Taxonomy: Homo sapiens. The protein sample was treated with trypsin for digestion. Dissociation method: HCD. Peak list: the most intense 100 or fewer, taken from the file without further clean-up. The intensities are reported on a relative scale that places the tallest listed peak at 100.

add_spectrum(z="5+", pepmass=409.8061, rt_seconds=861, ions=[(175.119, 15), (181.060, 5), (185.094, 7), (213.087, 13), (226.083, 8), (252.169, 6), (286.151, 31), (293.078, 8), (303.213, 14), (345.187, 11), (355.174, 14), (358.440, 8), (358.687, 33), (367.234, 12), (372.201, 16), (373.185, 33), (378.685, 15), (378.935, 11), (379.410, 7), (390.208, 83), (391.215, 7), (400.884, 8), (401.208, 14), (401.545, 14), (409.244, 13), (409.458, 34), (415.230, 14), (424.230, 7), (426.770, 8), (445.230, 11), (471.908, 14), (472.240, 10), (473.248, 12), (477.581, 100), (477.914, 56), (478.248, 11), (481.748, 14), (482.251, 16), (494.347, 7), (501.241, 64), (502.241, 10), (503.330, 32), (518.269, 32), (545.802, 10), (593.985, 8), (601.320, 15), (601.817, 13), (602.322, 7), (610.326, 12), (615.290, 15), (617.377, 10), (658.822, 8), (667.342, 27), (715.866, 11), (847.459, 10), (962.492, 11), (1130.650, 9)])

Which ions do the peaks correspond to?
477.58: y12³⁺, 501.24: b4, 477.91: y12³⁺ 13C, 373.19: b3, 503.33: y4, 286.15: b2, 667.34: y11²⁺, 482.25: y8²⁺ 13C, 175.12: y1, 601.32: y10-NH3²⁺, 615.29: b5, 303.21: y2, 481.75: y8²⁺, 355.17: b3-H2O, 415.23: y7-H2O²⁺, 213.09: internal-PD, 601.82: y10-NH3²⁺ 13C, 473.25: a4, 715.87: y12²⁺, 962.49: y8, 445.23: y11³⁺, 345.19: a3, 478.25: y12³⁺ 13C2, 617.38: y5, 847.46: y7, 502.24: b4 13C, 545.80: y9²⁺, 658.82: y11-NH3²⁺, 602.32: y10-NH3²⁺ 13C2, 424.23: y7²⁺, 185.09: internal-PD-CO, 252.17: y4²⁺

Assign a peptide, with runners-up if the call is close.
RESQNPDQKDETNSIKR
Certainty: high

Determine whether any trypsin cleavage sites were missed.
Missed after R1, K9 and K16; count 3.

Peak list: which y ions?
y1, y2, y4, y5, y7, y8, y9, y11 and y12.

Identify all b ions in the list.
b2, b3, b4 and b5.

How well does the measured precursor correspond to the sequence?
The calculated value is m/z 409.8059, and the resulting error is +0.4 ppm.